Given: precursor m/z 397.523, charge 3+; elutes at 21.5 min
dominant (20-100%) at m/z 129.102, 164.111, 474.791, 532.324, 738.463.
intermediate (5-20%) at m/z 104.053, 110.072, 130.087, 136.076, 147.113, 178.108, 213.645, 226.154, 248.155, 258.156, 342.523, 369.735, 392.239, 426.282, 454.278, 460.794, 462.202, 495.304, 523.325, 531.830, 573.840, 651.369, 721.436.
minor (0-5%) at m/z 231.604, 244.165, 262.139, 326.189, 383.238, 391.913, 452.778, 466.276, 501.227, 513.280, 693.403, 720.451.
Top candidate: KPPYDQPCDK
Confidence: high
Modified residues: none | Chemical formula: C52H79N13O17S | Theoretical neutral mass: 1189.5438 Da | Explained intensity: 16% | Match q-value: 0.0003 | Source protein: MAGUK p55 subfamily member 3 (Mpp3, O88910) | Location: 313-322 | Observed mass: 1189.547 Da | Stretches of unproven order: K1-P2, P3-Q6, P7-C8
Labelled peaks:
129.102: y1-H2O
136.076: imm. Y
147.113: y1
130.087: y1-NH3
462.202: y4
226.154: b2
262.139: y2
231.604: y4^2+

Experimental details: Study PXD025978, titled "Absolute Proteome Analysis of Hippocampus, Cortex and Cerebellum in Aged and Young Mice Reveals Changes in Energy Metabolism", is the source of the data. In terms of species, the sample is from Mus musculus. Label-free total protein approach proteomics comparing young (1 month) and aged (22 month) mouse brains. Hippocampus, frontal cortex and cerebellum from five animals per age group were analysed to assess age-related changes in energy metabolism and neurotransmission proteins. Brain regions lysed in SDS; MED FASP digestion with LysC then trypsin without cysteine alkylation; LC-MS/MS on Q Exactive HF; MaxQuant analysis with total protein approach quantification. Conditions of this sample: strain: C57BL/10J; extract: SDS lysate, MED FASP LysC and trypsin digest. Digestion enzyme: trypsin. The spectra come from Q Exactive HF, and fragmentation was by HCD.